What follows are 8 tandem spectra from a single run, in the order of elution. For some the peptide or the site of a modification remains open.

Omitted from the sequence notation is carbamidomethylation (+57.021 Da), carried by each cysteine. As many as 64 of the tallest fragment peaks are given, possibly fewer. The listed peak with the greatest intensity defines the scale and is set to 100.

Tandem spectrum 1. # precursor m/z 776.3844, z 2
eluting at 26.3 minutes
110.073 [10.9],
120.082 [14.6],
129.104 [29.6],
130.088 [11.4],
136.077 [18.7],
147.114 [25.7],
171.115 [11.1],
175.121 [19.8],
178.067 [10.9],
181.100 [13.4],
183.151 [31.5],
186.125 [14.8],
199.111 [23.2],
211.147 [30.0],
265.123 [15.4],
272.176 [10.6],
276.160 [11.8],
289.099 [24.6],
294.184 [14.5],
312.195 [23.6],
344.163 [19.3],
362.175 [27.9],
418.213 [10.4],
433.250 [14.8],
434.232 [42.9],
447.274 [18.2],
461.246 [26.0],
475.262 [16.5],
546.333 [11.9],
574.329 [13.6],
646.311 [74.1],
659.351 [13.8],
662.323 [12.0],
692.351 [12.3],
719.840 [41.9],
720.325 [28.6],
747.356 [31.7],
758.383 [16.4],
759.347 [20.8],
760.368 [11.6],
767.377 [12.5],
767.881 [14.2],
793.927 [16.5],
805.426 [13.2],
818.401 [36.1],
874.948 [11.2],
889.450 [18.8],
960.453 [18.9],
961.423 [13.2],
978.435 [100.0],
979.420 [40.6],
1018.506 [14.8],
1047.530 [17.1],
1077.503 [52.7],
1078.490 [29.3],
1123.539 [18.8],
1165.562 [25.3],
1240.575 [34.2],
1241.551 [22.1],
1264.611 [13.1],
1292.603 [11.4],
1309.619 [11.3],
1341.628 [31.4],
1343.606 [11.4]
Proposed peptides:
1) LPTYVCATPDGTEK, 99%
PTMs: only the fixed ones
Molecular formula: C67H106N16O24S
Explained intensity: 61%
From protein: Hexokinase-2 (HK2, P52789)
Position in protein: 512-525
Specificity: one end was not made by the enzyme
Residues the ladder does not order: P9-D10, G11-T12
Peak annotations:
* 129.10 = y1-H2O
* 130.09 = y1-NH3
* 136.08 = imm. Y
* 147.11 = y1
* 171.12 = internal-PT-CO
* 181.10 = internal-PT-H2O
* 183.15 = a2
* 199.11 = internal-PT
* 211.15 = b2
* 265.12 = internal-TY
* 276.16 = y2
* 294.18 = b3-H2O
* 312.20 = b3
* 344.16 = internal-PTY-H2O
* 362.18 = internal-PTY
* 434.23 = y4
* 461.25 = internal-PTYV
* 475.26 = b4
* 546.33 = a5
* 574.33 = b5
* 646.31 = y6
* 719.84 = y13²⁺
* 747.36 = y7
* 767.38 = parent-H2O²⁺
* 767.88 = parent-NH3²⁺
* 818.40 = y8
* 961.42 = y9-NH3
* 978.44 = y9
* 1077.50 = y10
* 1240.58 = y11
* 1341.63 = y12

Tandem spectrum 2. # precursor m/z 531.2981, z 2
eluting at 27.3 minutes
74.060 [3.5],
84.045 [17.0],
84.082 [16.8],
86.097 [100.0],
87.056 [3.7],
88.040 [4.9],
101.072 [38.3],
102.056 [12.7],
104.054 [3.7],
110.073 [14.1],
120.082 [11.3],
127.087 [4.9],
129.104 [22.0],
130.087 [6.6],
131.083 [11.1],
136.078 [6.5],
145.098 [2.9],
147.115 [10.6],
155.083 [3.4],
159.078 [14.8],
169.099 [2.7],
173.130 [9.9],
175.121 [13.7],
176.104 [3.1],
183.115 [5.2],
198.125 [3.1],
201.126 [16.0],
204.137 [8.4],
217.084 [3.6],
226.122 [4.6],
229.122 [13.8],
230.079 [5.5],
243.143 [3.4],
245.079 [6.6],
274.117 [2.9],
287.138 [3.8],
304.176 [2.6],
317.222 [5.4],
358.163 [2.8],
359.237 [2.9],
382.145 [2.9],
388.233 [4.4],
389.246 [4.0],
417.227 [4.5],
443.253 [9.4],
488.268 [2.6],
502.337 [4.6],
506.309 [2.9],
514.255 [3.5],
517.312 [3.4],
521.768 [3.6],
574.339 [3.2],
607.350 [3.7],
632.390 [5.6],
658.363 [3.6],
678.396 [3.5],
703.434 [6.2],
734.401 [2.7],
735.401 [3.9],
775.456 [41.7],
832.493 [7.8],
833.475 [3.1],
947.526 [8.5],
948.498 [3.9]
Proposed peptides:
1) SAQPATFLAR, 99%
PTMs: none
Molecular formula: C47H76N14O14
Explained intensity: 50%
From protein: Progranulin (GRN, P28799)
Position in protein: 501-510
Specificity: one end was not made by the enzyme
Residues the ladder does not order: S1-A2, L8-A9
Peak annotations:
* 74.06 = imm. T
* 84.05 = imm. Q-NH3
* 86.10 = imm. L/I
* 101.07 = imm. Q
* 120.08 = imm. F
* 131.08 = a2
* 159.08 = b2
* 175.12 = y1
* 287.14 = b3
* 304.18 = y5²⁺
* 359.24 = y3
* 388.23 = y7²⁺
* 443.25 = y8-H2O²⁺
* 506.31 = y4
* 607.35 = y5
* 678.40 = y6
* 775.46 = y7

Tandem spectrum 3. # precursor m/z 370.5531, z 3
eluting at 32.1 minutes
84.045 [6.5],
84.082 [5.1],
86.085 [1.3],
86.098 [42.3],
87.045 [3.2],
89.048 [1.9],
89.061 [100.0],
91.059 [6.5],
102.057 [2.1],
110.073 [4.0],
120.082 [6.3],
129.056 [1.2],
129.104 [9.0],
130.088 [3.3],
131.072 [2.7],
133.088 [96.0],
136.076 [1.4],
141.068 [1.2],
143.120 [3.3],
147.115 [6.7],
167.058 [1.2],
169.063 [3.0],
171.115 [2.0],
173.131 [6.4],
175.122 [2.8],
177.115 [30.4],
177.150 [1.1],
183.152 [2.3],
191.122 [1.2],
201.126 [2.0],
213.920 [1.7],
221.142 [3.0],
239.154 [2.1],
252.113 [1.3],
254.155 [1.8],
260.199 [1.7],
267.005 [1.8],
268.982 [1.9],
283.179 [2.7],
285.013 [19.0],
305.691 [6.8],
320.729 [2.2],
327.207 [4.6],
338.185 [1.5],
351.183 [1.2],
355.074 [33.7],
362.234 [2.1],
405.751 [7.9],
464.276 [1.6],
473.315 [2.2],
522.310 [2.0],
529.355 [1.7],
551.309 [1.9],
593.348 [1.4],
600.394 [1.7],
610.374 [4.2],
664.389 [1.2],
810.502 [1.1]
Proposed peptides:
1) EGLSLHNVLK, 95%
PTMs: none
Molecular formula: C49H84N14O15
Explained intensity: 23%
From protein: UDP-glucose:glycoprotein glucosyltransferase 1 (UGGT1, Q9NYU2)
Position in protein: 430-439
Specificity: one end was not made by the enzyme
Residues the ladder does not order: E1-L3, N7-V8
Peak annotations:
* 84.05 = imm. E-H2O
* 84.08 = imm. K-NH3
* 86.10 = imm. L/I
* 102.06 = a1
* 110.07 = imm. H
* 129.10 = y1-H2O
* 130.09 = y1-NH3
* 147.12 = y1
* 169.06 = b2-H2O
* 260.20 = y2
* 305.69 = y5²⁺
* 362.23 = y6²⁺
* 405.75 = y7²⁺
* 473.32 = y4
* 593.35 = y5-NH3
* 610.37 = y5
* 810.50 = y7

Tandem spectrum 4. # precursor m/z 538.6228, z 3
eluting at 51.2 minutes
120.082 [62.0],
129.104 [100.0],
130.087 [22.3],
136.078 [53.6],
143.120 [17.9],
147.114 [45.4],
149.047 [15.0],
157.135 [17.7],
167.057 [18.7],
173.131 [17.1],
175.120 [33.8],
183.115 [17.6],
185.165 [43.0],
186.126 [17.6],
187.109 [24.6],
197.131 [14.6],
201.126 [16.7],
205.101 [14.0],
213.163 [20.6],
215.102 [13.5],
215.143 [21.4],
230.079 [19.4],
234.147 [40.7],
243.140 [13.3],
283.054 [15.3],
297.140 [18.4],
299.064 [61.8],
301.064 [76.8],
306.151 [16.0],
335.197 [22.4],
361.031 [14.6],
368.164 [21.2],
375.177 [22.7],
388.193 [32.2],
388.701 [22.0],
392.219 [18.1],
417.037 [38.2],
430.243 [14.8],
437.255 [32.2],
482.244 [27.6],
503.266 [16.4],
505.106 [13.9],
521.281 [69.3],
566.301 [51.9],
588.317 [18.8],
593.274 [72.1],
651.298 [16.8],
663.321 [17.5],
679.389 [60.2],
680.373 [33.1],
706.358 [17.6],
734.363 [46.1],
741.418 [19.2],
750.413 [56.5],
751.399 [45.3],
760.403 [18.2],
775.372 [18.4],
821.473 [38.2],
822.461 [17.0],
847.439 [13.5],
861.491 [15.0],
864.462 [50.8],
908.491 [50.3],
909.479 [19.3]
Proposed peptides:
1) HTEPQLSAALEYVR, 99%
PTMs: none
Molecular formula: C71H112N20O23
Explained intensity: 23%
From protein: Glutamine--tRNA ligase (QARS1, P47897)
Position in protein: 82-95
Specificity: one end was not made by the enzyme
Residues the ladder does not order: H1-E3, P4-Q5, S7-A9, Y12-V13
Peak annotations:
* 136.08 = imm. Y
* 175.12 = y1
* 297.14 = b5²⁺
* 368.16 = b3
* 388.19 = b7-H2O²⁺
* 437.26 = y3
* 566.30 = y4
* 593.27 = b5
* 679.39 = y5
* 706.36 = b6
* 908.49 = y8

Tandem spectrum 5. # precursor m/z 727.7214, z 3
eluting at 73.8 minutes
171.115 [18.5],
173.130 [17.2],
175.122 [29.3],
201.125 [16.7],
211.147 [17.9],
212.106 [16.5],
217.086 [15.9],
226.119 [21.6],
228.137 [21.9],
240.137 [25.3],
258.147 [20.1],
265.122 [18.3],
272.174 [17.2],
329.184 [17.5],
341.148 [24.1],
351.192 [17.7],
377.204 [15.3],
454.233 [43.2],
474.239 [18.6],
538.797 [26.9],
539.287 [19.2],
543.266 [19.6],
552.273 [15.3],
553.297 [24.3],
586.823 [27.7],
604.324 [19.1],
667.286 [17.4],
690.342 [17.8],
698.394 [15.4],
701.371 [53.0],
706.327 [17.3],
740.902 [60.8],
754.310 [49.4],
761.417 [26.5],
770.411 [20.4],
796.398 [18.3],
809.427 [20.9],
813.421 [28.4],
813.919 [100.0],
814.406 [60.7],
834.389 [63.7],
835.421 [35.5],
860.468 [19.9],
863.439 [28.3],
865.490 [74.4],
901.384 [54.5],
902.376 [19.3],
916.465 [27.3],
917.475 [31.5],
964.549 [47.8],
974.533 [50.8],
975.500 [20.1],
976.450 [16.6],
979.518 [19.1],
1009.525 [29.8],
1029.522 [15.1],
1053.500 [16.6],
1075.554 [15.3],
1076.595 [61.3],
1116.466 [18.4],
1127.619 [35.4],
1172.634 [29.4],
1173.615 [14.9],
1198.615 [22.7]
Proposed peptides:
1) LPVFDEPPNPTNVEESLKR, 90%
PTMs: none
Molecular formula: C97H153N25O32
Explained intensity: 18%
From protein: Tropomodulin-3 (TMOD3, Q9NYL9)
Position in protein: 174-192
Specificity: one end was not made by the enzyme
Residues the ladder does not order: L1-P2, V3-E6, P7-N9, E14-K18
Peak annotations:
* 175.12 = y1
* 211.15 = b2
* 586.82 = y10²⁺
* 740.90 = y13²⁺
* 761.42 = y6
* 796.40 = y14-H2O²⁺
* 860.47 = y7
* 974.53 = y8
* 1009.53 = b9
* 1075.55 = y9
* 1172.63 = y10

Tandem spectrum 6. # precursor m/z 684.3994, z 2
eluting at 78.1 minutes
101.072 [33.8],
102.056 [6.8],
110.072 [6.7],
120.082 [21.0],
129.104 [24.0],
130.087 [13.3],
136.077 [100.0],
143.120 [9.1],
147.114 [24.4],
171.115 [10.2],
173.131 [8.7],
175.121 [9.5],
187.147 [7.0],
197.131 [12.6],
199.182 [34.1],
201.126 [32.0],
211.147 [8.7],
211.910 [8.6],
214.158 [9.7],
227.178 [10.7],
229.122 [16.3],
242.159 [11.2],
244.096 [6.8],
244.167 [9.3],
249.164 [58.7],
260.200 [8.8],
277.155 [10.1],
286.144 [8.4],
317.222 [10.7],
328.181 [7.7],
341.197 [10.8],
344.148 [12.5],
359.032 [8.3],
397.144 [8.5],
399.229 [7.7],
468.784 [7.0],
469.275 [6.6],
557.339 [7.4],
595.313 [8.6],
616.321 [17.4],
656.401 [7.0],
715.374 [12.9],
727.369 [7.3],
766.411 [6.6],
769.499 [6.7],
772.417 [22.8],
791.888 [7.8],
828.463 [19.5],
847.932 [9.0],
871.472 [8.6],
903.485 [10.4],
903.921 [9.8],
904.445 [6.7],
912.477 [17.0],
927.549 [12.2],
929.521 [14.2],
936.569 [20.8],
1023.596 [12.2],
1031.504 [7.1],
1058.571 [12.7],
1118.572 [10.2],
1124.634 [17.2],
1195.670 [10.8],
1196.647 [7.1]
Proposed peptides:
1) LPVMVIVTPQDR, 80%
2) something else, 20%
Peak annotations:
* 101.07 = imm. Q
* 175.12 = y1
* 211.15 = b2
* 616.32 = y5
* 715.37 = y6
* 828.46 = y7
* 927.55 = y8
* 1058.57 = y9

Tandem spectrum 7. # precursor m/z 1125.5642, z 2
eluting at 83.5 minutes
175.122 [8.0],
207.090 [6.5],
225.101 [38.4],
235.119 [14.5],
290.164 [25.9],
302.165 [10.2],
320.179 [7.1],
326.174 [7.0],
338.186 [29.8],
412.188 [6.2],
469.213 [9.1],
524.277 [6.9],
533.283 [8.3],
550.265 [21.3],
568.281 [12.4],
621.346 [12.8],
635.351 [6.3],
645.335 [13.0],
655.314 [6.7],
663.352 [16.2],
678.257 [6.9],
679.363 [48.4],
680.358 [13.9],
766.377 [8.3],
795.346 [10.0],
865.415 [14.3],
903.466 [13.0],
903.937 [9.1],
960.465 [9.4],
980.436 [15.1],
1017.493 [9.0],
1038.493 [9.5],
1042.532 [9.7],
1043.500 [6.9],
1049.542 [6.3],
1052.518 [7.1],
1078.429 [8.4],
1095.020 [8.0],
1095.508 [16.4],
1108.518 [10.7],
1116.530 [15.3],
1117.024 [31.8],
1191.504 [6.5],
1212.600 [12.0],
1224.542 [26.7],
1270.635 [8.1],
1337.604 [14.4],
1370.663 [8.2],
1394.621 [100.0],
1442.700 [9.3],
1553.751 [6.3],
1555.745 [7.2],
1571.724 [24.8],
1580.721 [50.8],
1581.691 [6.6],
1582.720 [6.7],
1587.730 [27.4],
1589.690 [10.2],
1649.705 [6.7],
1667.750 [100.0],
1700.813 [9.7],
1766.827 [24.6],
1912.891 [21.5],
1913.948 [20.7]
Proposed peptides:
1) HSLPDLPYDYGALEPHINAQ, 90%
PTMs: none
Molecular formula: C102H148N26O32
Explained intensity: 38%
From protein: Superoxide dismutase [Mn], mitochondrial (SOD2, P04179)
Position in protein: 26-45
Specificity: one end was not made by the enzyme
Residues the ladder does not order: H1-S2, P4-D5, P7-D9, G11-L13, P15-A19
Peak annotations:
* 207.09 = b2-H2O
* 225.10 = b2
* 326.17 = internal-LPD
* 338.19 = b3
* 533.28 = internal-PHINA
* 550.27 = b5
* 635.35 = a6
* 645.34 = b6-H2O
* 655.31 = y12-H2O²⁺
* 663.35 = b6
* 679.36 = y6
* 903.47 = y8-H2O
* 1038.49 = b9
* 1043.50 = b19-H2O²⁺
* 1049.54 = y10
* 1052.52 = b19²⁺
* 1116.53 = parent-H2O²⁺
* 1117.02 = parent-NH3²⁺
* 1212.60 = y11
* 1442.70 = b13
* 1553.75 = b14-H2O
* 1571.72 = b14
* 1587.73 = y14
* 1700.81 = y15
* 1912.89 = y17

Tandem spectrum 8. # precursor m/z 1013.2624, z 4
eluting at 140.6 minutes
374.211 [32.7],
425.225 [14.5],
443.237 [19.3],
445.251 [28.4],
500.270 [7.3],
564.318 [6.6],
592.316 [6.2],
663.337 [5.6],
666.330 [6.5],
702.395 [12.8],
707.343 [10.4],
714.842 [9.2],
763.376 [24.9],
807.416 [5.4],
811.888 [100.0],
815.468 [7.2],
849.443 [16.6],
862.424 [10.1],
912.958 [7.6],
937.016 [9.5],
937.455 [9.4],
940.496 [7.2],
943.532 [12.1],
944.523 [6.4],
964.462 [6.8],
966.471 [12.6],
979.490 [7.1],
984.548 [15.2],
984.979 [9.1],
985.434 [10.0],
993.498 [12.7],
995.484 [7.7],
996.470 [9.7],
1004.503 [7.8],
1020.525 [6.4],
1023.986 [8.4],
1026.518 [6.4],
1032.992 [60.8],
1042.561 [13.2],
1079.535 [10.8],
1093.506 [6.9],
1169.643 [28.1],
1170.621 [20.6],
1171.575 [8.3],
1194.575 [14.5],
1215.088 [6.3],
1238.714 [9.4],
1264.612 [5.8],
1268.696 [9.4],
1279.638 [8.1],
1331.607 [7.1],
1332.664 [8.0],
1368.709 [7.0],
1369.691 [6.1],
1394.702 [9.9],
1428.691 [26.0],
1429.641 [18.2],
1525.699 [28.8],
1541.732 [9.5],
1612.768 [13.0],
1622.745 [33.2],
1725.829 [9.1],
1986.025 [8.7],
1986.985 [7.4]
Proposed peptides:
1) PYLAFDSILCEALQHNLPPFTPPPHTEDSVYPMPR, 99%
PTMs: only the fixed ones
Molecular formula: C186H273N45O53S2
Explained intensity: 57%
From protein: Nuclear cap-binding protein subunit 1 (NCBP1, Q09161)
Position in protein: 252-286
Residues the ladder does not order: P1-L3, S7-L9, C10-Q14, H15-L17, P18-F20, S29-V30, P32-R35
Peak annotations:
* 374.21 = b3
* 425.23 = y7²⁺
* 445.25 = b4
* 500.27 = y4
* 564.32 = a5
* 592.32 = b5
* 663.34 = y5
* 707.34 = b6
* 714.84 = y12²⁺
* 763.38 = y13²⁺
* 811.89 = y14²⁺
* 849.44 = y7
* 862.42 = y15²⁺
* 964.46 = y8
* 984.98 = b17-NH3²⁺
* 993.50 = b17²⁺
* 1020.53 = b9
* 1023.99 = y18-H2O²⁺
* 1032.99 = y18²⁺
* 1093.51 = y9
* 1194.58 = y10
* 1215.09 = y21²⁺
* 1331.61 = y11
* 1428.69 = b25²⁺
* 1525.70 = y13
* 1622.75 = y14
* 1986.03 = b17

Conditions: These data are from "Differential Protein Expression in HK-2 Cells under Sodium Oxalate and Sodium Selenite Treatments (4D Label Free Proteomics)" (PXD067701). The analysed material came from Homo sapiens. Recorded for this sample: strain: HK-2; material: cells; treatment: sodium oxalate. Digested with trypsin. The spectra come from Q Exactive, and fragmentation was by HCD.